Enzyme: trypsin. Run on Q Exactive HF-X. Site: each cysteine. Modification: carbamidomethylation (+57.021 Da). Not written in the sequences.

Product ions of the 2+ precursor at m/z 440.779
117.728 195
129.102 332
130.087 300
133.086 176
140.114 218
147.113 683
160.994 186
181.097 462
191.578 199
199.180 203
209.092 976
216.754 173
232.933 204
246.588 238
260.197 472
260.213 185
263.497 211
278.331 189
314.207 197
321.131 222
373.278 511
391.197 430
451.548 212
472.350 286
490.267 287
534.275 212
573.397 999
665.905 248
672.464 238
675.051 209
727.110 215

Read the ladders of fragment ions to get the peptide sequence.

In neutral form, the 2+ precursor at m/z 440.779 has a mass of 879.543 Da.

y ladder as read from the C-terminus, with water plus a proton (19.018) as the base:
y1 147.113: +128.095 = K
y2 260.197: +113.084 = L/I
y3 373.278: +113.081 = L/I
y4 472.350: +99.072 = V
y5 573.397: +101.047 = T
y6 672.464: +99.067 = V
Remaining mass between the last y ion and MH+: 208.09 = a gap (could be A + H, in either order)

So far the sequence reads (208.09 Da)VTVLLK, with masses in place of the unread parts. Mass does not tell L from I, so L stands for either.

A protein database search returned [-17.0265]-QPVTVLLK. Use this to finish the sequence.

208.09 Da is [-17.0265]-QP, whose residues add up to 208.085.
Its calculated mass is 879.543 Da, and the precursor gives 879.543.

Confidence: secure
Marked peaks:
mz,ion
129.102,y1-H2O
130.087,y1-NH3
147.113,y1
181.097,a2
209.092,b2
260.197,y2
314.207,internal TVL
373.278,y3
391.197,b4-H2O
472.350,y4
490.267,b5-H2O
573.397,y5
672.464,y6